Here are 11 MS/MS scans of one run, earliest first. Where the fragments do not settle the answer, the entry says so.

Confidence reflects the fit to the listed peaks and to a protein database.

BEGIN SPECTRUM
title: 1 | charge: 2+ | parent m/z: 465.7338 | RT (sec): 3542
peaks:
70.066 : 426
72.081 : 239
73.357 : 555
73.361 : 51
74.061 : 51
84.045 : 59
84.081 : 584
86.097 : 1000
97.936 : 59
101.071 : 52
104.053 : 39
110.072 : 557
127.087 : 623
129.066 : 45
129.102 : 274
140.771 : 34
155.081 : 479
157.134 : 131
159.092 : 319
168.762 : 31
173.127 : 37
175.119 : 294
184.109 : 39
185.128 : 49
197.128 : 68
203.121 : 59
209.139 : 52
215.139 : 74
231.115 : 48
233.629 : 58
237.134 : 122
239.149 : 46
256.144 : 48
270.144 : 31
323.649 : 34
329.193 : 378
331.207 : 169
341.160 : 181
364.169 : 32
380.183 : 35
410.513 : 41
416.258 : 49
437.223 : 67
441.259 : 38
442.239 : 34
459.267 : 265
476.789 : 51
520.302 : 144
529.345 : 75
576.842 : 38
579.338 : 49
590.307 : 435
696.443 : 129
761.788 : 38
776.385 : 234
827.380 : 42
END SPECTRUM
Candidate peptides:
* GPWMQGVR - very high
Error: -1.2 ppm | Protein match: Cytoplasmic aconitate hydratase (NEMVEDRAFT_v1g93721, A7RU37) | Neutral mass: 929.453 Da
Interpreted peaks:
ion	m/z
y1	175.119
y3	331.207
y4	459.267
y5	590.307
y6	776.385
y7++	437.223
b2	155.081
b3	341.160
y4-H2O	441.259
y4-NH3	442.239
y6-NH3++	380.183
a2	127.087
imm(P)	70.066
imm(V)	72.081
imm(Q-NH3)	84.045
imm(Q)	101.071
imm(M)	104.053
imm(W)	159.092

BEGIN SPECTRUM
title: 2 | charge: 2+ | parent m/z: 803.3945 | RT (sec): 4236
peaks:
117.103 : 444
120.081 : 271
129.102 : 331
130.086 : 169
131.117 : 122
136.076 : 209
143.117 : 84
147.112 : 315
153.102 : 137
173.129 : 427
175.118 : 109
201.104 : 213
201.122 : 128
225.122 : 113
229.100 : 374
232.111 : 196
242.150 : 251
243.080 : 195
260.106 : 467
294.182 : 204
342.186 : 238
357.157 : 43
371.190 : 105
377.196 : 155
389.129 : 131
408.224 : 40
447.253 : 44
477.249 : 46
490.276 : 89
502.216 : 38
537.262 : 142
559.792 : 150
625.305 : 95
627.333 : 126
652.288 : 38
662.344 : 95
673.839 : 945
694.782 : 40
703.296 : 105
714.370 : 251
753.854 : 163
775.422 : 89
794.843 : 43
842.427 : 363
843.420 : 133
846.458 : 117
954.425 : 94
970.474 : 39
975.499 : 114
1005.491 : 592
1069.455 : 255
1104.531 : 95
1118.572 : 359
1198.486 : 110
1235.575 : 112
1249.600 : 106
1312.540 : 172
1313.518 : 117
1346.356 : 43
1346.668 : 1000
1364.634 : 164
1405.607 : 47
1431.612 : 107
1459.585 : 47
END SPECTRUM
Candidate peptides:
* VC[Carbamidomethyl]PMLYQSHIAMR - high
Error: +7.4 ppm | Protein match: Uncharacterized protein (NEMVEDRAFT_v1g247592, A7SV43) | Neutral mass: 1604.774 Da
Interpreted peaks:
ion	m/z
y1	175.118
y3	377.196
y4	490.276
y5	627.333
y6	714.370
y7	842.427
y8	1005.491
y9	1118.572
y9++	559.792
y10++	625.305
y11	1346.668
y11++	673.839
y12++	753.854
b2	260.106
b3	357.157
a2	232.111
int PM-CO	201.104
int PM	229.100
int PML	342.186
int C[Carbamidomethyl]PM	389.129
int C[Carbamidomethyl]PML	502.216
imm(Y)	136.076
Looks chimeric with: SIYGDRFDDENFK (2+), giving y1 147.112, b2 201.122, y2 294.182, y3 408.224, y4 537.262, y5 652.288, b8 954.425, b9 1069.455, b11 1312.540

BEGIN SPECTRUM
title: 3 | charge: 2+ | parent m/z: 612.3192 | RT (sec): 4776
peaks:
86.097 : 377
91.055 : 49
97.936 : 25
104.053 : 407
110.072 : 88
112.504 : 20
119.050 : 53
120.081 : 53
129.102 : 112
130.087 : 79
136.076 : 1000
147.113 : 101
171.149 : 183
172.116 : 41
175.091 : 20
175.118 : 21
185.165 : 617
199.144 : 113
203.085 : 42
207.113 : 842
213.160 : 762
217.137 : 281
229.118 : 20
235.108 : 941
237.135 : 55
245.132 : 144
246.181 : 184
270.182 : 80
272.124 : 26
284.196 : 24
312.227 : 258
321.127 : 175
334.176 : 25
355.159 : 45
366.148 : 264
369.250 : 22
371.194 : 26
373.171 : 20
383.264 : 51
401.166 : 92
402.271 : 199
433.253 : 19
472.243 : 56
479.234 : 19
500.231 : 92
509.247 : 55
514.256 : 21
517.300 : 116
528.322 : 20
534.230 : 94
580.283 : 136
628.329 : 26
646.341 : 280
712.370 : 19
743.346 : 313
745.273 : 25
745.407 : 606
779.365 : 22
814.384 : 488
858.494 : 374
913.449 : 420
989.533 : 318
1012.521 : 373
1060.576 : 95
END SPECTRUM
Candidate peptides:
* YAMLVEDGVVK - very high
Error: -2.4 ppm | Protein match: Peroxiredoxin-5 (NEMVEDRAFT_v1g211830, A7SG98) | Neutral mass: 1222.624 Da
Interpreted peaks:
ion	m/z
y1	147.113
y2	246.181
y4	402.271
y5	517.300
y6	646.341
y7	745.407
y8	858.494
y9	989.533
y10	1060.576
b2	235.108
b3	366.148
b4	479.234
y1-H2O	129.102
y1-NH3	130.087
y6-H2O	628.329
a2	207.113
int VV-CO	171.149
int AM-CO	175.091
int VV	199.144
int AM	203.085
int ML-CO	217.137
int VE	229.118
int ML	245.132
int DGV	272.124
int DGVV	371.194
int VEDG	401.166
imm(L/I)	86.097
imm(M)	104.053
imm(Y)	136.076
Looks chimeric with: VIVVAYANYGR (2+), giving y1 175.118, b2 213.160, b3 312.227, y4 509.247, y5 580.283, y6 743.346, y7 814.384, y8 913.449, y9 1012.521

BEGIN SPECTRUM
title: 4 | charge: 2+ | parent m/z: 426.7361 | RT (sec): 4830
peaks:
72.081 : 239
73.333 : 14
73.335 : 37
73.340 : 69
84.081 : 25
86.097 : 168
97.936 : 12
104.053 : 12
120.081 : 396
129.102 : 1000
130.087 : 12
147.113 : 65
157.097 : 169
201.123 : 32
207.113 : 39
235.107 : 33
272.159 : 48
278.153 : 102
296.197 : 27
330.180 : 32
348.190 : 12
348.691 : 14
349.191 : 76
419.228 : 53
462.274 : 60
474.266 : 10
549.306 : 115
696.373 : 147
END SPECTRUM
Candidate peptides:
* GVFSLAMK - very high
Error: +0.2 ppm | Protein match: Glycolipid transfer protein domain-containing protein (NEMVEDRAFT_v1g166581, A7S549) | Neutral mass: 851.458 Da
Interpreted peaks:
ion	m/z
y1	147.113
y2	278.153
y3	349.191
y4	462.274
y5	549.306
y6	696.373
y6++	348.691
b2	157.097
y1-NH3	130.087
a2	129.102
int SL	201.123
int FS-CO	207.113
int FS	235.107
int SLA	272.159
int FSL-H2O	330.180
int FSL	348.190
int FSLA	419.228
imm(V)	72.081
imm(K-NH3)	84.081
imm(L/I)	86.097
imm(M)	104.053
imm(F)	120.081

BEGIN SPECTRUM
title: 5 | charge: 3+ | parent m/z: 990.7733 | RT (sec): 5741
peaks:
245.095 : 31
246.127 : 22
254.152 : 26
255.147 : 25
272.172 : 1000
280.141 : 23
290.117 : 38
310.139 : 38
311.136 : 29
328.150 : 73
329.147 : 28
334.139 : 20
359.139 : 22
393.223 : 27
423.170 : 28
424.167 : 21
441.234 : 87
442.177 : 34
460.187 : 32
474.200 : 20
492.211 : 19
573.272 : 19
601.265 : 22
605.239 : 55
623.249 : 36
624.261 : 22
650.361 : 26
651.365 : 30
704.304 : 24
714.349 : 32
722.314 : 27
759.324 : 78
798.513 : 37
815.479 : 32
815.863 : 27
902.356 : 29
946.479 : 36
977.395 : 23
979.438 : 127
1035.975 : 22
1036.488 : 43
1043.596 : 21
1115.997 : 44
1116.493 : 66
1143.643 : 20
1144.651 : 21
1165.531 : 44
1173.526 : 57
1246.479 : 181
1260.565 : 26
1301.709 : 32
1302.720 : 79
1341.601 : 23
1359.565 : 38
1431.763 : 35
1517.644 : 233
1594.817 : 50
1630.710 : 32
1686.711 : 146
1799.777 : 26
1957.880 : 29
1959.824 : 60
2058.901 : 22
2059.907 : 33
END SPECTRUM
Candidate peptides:
* SAMSTYVC[Carbamidomethyl]LPTELPC[Carbamidomethyl]SPTSSNHYDPR - high
Error: -0.4 ppm | Protein match: Uncharacterized protein (NEMVEDRAFT_v1g244012, A7SAP7) | Neutral mass: 2969.298 Da
Interpreted peaks:
ion	m/z
y2	272.172
y10	1173.526
y11	1260.565
y13	1517.644
y13++	759.324
y14++	815.863
y17	1957.880
y17++	979.438
y18++	1035.975
y19++	1115.997
y20++	1165.531
b3	290.117
y2-NH3	255.147
b4-H2O	359.139
b5-H2O	460.187
b6-H2O	623.249
b7-H2O	722.314
int PTE-H2O	310.139
int PTE	328.150
int YVC[Carbamidomethyl]	423.170
int LPTE	441.234
int PC[Carbamidomethyl]SP	442.177
y19++ isotope	1116.493

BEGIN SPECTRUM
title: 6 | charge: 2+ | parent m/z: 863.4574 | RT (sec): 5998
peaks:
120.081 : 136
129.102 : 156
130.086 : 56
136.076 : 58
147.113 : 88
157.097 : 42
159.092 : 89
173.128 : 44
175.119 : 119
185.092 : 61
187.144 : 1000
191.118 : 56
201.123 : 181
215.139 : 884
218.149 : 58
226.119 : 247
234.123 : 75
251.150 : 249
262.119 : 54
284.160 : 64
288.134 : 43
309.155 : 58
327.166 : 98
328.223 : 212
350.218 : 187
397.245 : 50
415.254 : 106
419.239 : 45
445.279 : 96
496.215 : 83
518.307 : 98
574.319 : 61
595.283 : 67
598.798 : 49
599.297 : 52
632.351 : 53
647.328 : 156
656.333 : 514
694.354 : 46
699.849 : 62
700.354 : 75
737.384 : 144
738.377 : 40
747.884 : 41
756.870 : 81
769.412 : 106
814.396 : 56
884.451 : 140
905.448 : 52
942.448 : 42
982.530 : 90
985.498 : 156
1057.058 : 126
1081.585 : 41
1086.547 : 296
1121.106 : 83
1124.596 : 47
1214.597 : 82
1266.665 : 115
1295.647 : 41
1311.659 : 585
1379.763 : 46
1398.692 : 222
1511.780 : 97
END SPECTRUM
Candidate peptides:
* TILSPQTTFYENLAK - very high
Error: +1.0 ppm | Protein match: Protein transport protein Sec24C (NEMVEDRAFT_v1g103120, A7S3D9) | Neutral mass: 1724.900 Da
Interpreted peaks:
ion	m/z
y1	147.113
y2	218.149
y4	445.279
y5	574.319
y6	737.384
y7	884.451
y8	985.498
y9	1086.547
y10	1214.597
y11	1311.659
y11++	656.333
y12	1398.692
y12++	699.849
y13	1511.780
b2	215.139
b3	328.223
b4	415.254
y1-H2O	129.102
y1-NH3	130.086
y2-NH3	201.123
y10-H2O++	598.798
y10-NH3++	599.297
y11-H2O++	647.328
y13-NH3++	747.884
b4-H2O	397.245
a2	187.144
int SP-CO	157.097
int SP	185.092
int PQ	226.119
int PQT-H2O	309.155
int PQT	327.166
imm(F)	120.081
imm(Y)	136.076
y12++ isotope	700.354

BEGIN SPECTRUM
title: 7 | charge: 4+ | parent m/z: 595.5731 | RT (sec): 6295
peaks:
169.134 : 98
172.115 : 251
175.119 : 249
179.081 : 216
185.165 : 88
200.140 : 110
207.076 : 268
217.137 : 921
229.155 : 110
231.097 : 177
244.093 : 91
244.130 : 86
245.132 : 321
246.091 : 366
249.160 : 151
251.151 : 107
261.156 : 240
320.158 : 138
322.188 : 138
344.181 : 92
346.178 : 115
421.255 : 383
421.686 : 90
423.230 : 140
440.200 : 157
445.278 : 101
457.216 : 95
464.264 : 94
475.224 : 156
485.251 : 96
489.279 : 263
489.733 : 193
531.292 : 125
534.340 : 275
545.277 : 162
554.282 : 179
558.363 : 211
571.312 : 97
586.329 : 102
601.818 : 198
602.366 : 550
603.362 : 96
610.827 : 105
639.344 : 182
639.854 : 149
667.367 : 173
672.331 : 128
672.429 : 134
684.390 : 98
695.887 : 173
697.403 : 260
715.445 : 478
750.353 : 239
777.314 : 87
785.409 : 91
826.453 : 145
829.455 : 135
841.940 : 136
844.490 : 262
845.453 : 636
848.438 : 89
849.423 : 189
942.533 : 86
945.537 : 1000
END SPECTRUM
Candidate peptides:
* KVDVEIPPRNEIYEYIVFR - very high
Error: -0.1 ppm | Protein match: Sm domain-containing protein (NEMVEDRAFT_v1g81599, A7RHB0) | Neutral mass: 2378.263 Da
Interpreted peaks:
ion	m/z
y1	175.119
y2	322.188
y3	421.255
y4	534.340
y5	697.403
y6	826.453
y13++	848.438
b5	571.312
b6	684.390
b11++	639.344
b12++	695.887
b12+++	464.264
b14++	841.940
b5-NH3	554.282
b6-NH3	667.367

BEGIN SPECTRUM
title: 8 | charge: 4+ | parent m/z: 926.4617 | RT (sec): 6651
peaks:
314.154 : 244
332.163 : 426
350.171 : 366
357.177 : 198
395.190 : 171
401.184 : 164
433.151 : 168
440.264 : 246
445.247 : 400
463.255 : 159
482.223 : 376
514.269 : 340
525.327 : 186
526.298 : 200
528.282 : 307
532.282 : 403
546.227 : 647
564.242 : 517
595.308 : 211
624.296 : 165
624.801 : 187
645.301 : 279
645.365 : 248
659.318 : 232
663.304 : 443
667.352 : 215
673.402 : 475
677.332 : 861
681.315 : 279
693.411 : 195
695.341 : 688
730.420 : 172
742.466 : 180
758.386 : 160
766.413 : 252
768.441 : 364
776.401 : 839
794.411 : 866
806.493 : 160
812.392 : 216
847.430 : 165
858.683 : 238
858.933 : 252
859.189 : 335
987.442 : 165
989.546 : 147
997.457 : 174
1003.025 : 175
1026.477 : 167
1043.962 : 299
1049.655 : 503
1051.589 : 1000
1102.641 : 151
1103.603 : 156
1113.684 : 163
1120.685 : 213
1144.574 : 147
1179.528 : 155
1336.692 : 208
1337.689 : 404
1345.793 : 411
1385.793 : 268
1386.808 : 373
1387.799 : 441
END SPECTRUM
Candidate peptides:
* GDVPATFIHEDDKC[Carbamidomethyl]IAMDDINPQAPVHFLVIPK - low
Neutral mass: 3701.818 Da
Interpreted peaks:
ion	m/z
y9	1049.655
y9++	525.327
y10	1120.685
y12	1345.793
y12++	673.402
y13++	730.420
y18++	1003.025
y30+++	1144.574
y30++++	858.683
b21++	1179.528
y30++++ isotope	858.933
y30++++ 2nd isotope	859.189

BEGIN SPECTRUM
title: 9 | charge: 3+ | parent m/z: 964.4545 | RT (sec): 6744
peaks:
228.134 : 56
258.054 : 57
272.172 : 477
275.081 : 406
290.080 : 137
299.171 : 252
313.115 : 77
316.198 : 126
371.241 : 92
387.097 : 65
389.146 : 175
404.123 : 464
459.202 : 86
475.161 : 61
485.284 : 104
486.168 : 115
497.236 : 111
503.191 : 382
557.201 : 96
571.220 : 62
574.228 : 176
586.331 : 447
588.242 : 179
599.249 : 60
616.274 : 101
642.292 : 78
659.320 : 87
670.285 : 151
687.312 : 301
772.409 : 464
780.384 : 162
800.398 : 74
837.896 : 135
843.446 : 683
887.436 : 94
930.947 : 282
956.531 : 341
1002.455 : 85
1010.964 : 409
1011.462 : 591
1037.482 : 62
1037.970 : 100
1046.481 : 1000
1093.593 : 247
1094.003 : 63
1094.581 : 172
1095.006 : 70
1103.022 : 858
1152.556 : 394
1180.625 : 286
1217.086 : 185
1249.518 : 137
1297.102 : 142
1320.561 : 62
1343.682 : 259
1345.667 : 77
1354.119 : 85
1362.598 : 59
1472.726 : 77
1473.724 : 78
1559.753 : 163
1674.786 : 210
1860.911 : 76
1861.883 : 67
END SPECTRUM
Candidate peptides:
* AINC[Carbamidomethyl]EVIAC[Carbamidomethyl]SVDSEYSHLAWTNVPR - very high
Error: +1.3 ppm | Protein match: thioredoxin-dependent peroxiredoxin (NEMVEDRAFT_v1g198315, A7RK73) | Neutral mass: 2890.342 Da
Interpreted peaks:
ion	m/z
y2	272.172
y3	371.241
y4	485.284
y5	586.331
y6	772.409
y7	843.446
y8	956.531
y9	1093.593
y10	1180.625
y11	1343.682
y12	1472.726
y13	1559.753
y13++	780.384
y14	1674.786
y14++	837.896
y15++	887.436
y16++	930.947
y17++	1010.964
y18++	1046.481
y19++	1103.022
y20++	1152.556
y21++	1217.086
y22++	1297.102
y23++	1354.119
b3	299.171
b4	459.202
b5	588.242
b6	687.312
b7	800.398
y17-NH3++	1002.455
y18-H2O++	1037.482
y18-NH3++	1037.970
b5-NH3	571.220
b6-NH3	670.285
a6	659.320
int IN	228.134
int NC[Carbamidomethyl]	275.081
int C[Carbamidomethyl]E	290.080
int C[Carbamidomethyl]EV	389.146
int NC[Carbamidomethyl]E	404.123
int NC[Carbamidomethyl]EV	503.191
y17++ isotope	1011.462
y12 isotope	1473.724

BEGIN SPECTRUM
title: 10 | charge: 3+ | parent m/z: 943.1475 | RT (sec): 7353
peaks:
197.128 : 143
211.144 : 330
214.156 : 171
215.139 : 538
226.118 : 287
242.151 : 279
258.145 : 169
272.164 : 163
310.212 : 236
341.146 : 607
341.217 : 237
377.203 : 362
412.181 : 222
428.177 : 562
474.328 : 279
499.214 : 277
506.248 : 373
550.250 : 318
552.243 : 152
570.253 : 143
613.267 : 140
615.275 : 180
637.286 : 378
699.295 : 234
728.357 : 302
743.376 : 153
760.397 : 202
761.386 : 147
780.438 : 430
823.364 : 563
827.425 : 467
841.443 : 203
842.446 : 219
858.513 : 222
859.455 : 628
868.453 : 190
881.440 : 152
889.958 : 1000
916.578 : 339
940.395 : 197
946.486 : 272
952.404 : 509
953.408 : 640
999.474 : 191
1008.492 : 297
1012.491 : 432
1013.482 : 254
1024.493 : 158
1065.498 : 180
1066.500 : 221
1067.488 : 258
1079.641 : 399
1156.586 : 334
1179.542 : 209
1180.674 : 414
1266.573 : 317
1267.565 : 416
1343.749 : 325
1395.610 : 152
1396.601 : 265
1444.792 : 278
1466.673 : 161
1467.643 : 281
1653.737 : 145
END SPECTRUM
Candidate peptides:
* NGDKEALVDGPTGETYTYTDLITLIK - high
Error: +1.1 ppm | Protein match: Luciferin 4-monooxygenase (NEMVEDRAFT_v1g114506, A7SDT0) | Neutral mass: 2826.421 Da
Interpreted peaks:
ion	m/z
y4	474.328
y8	916.578
y9	1079.641
y10	1180.674
y11	1343.749
y12	1444.792
b6	615.275
b7	728.357
b8	827.425
b10	999.474
b15-H2O	1466.673

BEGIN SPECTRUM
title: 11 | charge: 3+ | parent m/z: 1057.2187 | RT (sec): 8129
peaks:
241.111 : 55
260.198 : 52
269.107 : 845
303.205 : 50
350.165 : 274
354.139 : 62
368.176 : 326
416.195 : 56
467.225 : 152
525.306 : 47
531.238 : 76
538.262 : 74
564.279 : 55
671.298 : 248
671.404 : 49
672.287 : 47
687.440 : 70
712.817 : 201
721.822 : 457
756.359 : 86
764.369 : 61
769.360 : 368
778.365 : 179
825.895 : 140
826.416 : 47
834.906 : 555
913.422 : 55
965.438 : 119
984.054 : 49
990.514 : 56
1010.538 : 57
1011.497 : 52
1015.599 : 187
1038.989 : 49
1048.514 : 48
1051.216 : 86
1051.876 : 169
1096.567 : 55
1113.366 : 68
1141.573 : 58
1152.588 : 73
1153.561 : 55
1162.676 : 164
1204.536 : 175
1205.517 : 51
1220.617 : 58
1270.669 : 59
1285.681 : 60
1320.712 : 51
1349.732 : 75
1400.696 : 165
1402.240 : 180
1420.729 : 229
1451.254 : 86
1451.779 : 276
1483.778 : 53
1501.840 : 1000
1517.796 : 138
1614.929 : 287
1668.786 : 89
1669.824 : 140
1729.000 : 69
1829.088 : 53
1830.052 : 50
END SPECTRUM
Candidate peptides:
* HMVYADDTSALHTILPNQFGASLLNSLLK - high
Error: +2.0 ppm | Protein match: G-protein coupled receptors family 1 profile domain-containing protein (NEMVEDRAFT_v1g244471, A7SDA7) | Neutral mass: 3168.634 Da
Interpreted peaks:
ion	m/z
y2	260.198
y6	687.440
y11	1162.676
y14	1501.840
y15	1614.929
b2	269.107
b3	368.176
b4	531.238
b11	1204.536
b12++	671.298
b13++	721.822
b14++	778.365
b15++	834.906
b3-H2O	350.165
b13-H2O++	712.817
b14-H2O++	769.360
b15-H2O++	825.895
a2	241.111
precursor-H2O+++	1051.216

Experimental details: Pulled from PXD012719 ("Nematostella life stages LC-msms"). Organism: Nematostella vectensis. Digested with trypsin. Fragmentation was carried out by HCD, with Q Exactive as the instrument.